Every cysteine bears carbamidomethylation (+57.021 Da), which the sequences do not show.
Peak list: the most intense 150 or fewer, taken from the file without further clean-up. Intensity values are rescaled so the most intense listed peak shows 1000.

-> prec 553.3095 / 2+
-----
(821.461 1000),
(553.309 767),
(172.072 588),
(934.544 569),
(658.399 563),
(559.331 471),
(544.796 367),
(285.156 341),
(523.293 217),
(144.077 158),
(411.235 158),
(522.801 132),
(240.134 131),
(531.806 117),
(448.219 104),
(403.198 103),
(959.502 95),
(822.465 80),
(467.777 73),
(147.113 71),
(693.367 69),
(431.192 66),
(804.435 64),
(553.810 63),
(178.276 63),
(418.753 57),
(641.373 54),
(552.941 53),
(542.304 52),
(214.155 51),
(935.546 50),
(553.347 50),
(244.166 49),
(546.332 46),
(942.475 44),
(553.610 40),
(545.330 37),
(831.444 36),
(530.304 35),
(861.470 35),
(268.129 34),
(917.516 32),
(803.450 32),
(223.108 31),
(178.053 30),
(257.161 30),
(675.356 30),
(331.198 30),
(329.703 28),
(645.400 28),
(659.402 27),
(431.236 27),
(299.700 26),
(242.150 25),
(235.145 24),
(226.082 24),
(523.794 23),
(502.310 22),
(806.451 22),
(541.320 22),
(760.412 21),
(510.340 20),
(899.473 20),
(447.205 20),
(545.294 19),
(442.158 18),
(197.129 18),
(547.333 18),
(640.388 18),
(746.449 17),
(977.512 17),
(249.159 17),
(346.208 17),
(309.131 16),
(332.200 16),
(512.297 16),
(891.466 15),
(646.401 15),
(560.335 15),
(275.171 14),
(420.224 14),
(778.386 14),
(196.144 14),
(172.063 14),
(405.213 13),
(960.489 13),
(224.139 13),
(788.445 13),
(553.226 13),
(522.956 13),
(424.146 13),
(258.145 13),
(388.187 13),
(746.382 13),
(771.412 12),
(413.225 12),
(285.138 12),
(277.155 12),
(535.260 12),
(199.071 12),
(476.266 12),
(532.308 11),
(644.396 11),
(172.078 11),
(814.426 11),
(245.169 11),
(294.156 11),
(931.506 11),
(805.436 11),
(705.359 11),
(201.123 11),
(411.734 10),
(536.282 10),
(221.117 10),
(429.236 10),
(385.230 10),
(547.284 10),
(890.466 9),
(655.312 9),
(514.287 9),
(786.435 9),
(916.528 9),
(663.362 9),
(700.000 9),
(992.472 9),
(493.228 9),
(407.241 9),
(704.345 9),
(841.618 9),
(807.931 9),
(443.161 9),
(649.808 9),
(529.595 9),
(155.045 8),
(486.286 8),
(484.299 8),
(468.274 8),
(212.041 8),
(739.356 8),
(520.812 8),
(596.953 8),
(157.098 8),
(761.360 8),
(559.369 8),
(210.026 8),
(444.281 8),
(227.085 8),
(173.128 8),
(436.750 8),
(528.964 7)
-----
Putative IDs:
* [Carbamyl]-QIYVGRAQK	high
PTMs: carbamylation on the N-terminus
Mass error: +0.4 ppm
Share of listed intensity explained: 72%
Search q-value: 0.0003
Observed mass: 1104.604 Da
Assigned peaks: y1 at 147.113, y2 at 275.171, y3 at 346.208, y4 at 502.310, y5 at 559.331, y6 at 658.399, y6++ at 329.703, y7 at 821.461, y7++ at 411.235, y8 at 934.544, y8++ at 467.777, b1 at 172.072, b2 at 285.156, b3 at 448.219, b4 at 547.284, b6 at 760.412, b7 at 831.444, b8 at 959.502, y2-NH3 at 258.145, y4-H2O at 484.299, y5-NH3 at 542.304, y6-NH3 at 641.373, y7-NH3 at 804.435, y8-NH3 at 917.516, b2-NH3 at 268.129, b3-NH3 at 431.192, b7-NH3 at 814.426, b8-NH3 at 942.475, a1 at 144.077, a2 at 257.161, a3 at 420.224, a7 at 803.450, a8 at 931.506, precursor-NH3++ at 544.796, precursor++ at 553.309, int. VG at 157.098, int. IY-CO at 249.159, int. IY at 277.155, int. GRAQ at 413.225, y7++ iso1 at 411.734, y8++ iso1 at 468.274, precursor-NH3++ iso1 at 545.294, precursor++ iso1 at 553.810, y5 iso1 at 560.335, y6 iso1 at 659.402, y7-NH3 iso1 at 805.436, y7 iso1 at 822.465, y8 iso1 at 935.546

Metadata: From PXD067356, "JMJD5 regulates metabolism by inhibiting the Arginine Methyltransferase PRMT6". Species listed for the study: Homo sapiens and Mus musculus. Sample conditions: genotype: JMJD5 wild type. The digesting enzyme was trypsin. Instrument: Orbitrap Fusion Lumos (fragmentation by HCD).